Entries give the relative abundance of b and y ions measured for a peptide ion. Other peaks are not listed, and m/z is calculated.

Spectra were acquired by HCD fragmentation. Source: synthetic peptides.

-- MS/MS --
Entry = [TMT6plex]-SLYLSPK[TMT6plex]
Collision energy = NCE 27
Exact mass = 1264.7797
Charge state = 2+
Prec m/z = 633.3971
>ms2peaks
- (317.202, 420) "b1"
- (376.276, 220) "y1"
- (430.286, 440) "b2"
- (473.328, 999) "y2"
- (560.361, 549) "y3"
- (593.350, 599) "b3"
- (673.445, 310) "y4"
- (706.434, 460) "b4"
- (793.466, 509) "b5"
- (836.508, 260) "y5"
- (890.518, 10) "b6"
- (949.592, 140) "y6"

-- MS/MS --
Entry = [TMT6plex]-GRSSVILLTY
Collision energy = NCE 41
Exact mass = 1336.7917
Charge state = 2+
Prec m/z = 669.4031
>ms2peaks
- (182.081, 340) "y1"
- (283.129, 320) "y2"
- (358.716, 400) "b5^2"
- (415.258, 999) "b6^2"
- (443.293, 70) "b2"
- (471.800, 879) "b7^2"
- (528.342, 190) "b8^2"
- (530.325, 20) "b3"
- (578.866, 20) "b9^2"
- (617.357, 110) "b4"
- (716.425, 529) "b5"
- (829.509, 789) "b6"
- (942.593, 679) "b7"
- (1055.677, 70) "b8"

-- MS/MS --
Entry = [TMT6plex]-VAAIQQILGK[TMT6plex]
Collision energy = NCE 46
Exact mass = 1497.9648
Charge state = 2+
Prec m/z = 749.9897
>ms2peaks
- (329.239, 679) "b1"
- (376.276, 210) "y1"
- (400.276, 879) "b2"
- (433.297, 400) "y2"
- (471.313, 999) "b3"
- (546.381, 290) "y3"
- (584.397, 330) "b4"
- (659.465, 100) "y4"
- (712.456, 240) "b5"
- (787.524, 40) "y5"
- (840.514, 160) "b6"
- (915.582, 30) "y6"
- (953.598, 30) "b7"

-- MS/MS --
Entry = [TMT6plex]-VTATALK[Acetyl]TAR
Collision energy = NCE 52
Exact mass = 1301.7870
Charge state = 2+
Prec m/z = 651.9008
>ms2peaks
- (175.119, 999) "y1"
- (246.156, 190) "y2"
- (329.239, 709) "b1"
- (347.204, 130) "y3"
- (430.286, 470) "b2"
- (501.323, 509) "b3"
- (517.309, 90) "y4"
- (602.371, 779) "b4"
- (630.393, 70) "y5"
- (673.408, 569) "b5"
- (701.430, 90) "y6"
- (786.492, 110) "b6"
- (802.478, 30) "y7"
- (873.515, 60) "y8"
- (974.563, 70) "y9"

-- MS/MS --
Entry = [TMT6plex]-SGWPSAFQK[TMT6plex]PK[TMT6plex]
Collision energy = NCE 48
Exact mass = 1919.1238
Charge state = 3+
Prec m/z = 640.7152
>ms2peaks
- (317.202, 440) "b1"
- (374.224, 819) "b2"
- (376.276, 360) "y1"
- (415.797, 20) "y3^2"
- (473.328, 999) "y2"
- (479.826, 20) "y4^2"
- (553.360, 10) "y5^2"
- (560.303, 549) "b3"
- (588.879, 10) "y6^2"
- (632.395, 10) "y7^2"
- (657.356, 10) "b4"
- (680.921, 20) "y8^2"
- (744.388, 120) "b5"
- (815.425, 80) "b6"
- (830.586, 20) "y3"
- (962.493, 30) "b7"
- (1090.552, 30) "b8"

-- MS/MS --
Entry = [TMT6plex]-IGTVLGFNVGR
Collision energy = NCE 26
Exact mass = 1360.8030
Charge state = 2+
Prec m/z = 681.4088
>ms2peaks
- (175.119, 290) "y1"
- (232.140, 100) "y2"
- (331.209, 60) "y3"
- (343.254, 809) "b1"
- (400.276, 160) "b2"
- (445.252, 60) "y4"
- (501.323, 210) "b3"
- (592.320, 70) "y5"
- (600.392, 360) "b4"
- (649.342, 360) "y6"
- (713.476, 400) "b5"
- (762.426, 360) "y7"
- (770.497, 200) "b6"
- (861.494, 170) "y8"
- (917.566, 160) "b7"
- (962.542, 140) "y9"
- (1019.563, 999) "y10"
- (1031.609, 220) "b8"
- (1130.677, 140) "b9"
- (1187.699, 200) "b10"

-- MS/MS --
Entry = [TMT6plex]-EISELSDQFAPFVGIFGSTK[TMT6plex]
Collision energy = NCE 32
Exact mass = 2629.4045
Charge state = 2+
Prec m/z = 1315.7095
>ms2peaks
- (359.213, 280) "b1"
- (376.276, 450) "y1"
- (472.297, 290) "b2"
- (477.323, 170) "y2"
- (559.329, 150) "b3"
- (564.355, 140) "y3"
- (621.377, 460) "y4"
- (688.371, 410) "b4"
- (768.445, 480) "y5"
- (801.456, 529) "b5"
- (881.529, 140) "y6"
- (888.488, 170) "b6"
- (938.551, 599) "y7"
- (1003.515, 619) "b7"
- (1037.619, 170) "y8"
- (1131.573, 360) "b8"
- (1136.607, 90) "y19^2"
- (1184.688, 70) "y9"
- (1278.641, 300) "b9"
- (1281.740, 999) "y10"
- (1349.679, 579) "b10"
- (1352.778, 270) "y11"

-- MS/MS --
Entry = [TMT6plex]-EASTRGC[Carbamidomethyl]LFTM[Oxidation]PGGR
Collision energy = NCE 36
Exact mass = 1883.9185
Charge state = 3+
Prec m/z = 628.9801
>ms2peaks
- (175.119, 845) "y1"
- (232.140, 77) "y2"
- (359.213, 307) "b1"
- (386.215, 845) "y4"
- (387.719, 461) "b5^2"
- (416.230, 307) "b6^2"
- (430.250, 154) "b2"
- (496.245, 307) "b7^2"
- (517.282, 230) "b3"
- (533.250, 77) "y5"
- (552.787, 307) "b8^2"
- (618.330, 230) "b4"
- (626.321, 538) "b9^2"
- (634.298, 230) "y6"
- (676.845, 999) "b10^2"
- (728.345, 154) "y13^2"
- (750.363, 461) "b11^2"
- (763.864, 154) "y14^2"
- (781.366, 230) "y7"
- (831.452, 230) "b6"
- (855.911, 154) "b14^2"
- (894.450, 154) "y8"
- (1111.502, 77) "y10"